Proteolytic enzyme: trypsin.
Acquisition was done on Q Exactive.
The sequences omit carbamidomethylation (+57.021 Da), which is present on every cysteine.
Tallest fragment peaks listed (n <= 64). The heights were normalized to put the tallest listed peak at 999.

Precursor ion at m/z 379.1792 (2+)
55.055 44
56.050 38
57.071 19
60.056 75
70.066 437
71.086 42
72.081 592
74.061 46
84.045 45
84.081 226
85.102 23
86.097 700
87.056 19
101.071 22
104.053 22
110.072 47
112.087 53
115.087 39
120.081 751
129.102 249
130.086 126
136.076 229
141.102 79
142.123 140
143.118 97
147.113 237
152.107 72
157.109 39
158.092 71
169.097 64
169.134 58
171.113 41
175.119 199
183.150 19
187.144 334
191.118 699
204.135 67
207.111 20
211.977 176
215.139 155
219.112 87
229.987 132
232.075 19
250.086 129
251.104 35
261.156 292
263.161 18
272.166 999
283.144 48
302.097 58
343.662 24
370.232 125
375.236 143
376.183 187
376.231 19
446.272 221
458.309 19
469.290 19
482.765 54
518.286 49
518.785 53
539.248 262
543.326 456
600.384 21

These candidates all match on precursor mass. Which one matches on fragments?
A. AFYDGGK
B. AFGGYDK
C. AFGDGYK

Option A, AFYDGGK.

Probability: 0.99
Interpreted peaks:
84.081,K-NH3 immonium
120.081,F immonium
129.102,y1-H2O
130.086,y1-NH3
136.076,Y immonium
147.113,y1
191.118,a2
204.135,y2
219.112,b2
261.156,y3
343.662,y6++
376.183,y4
539.248,y5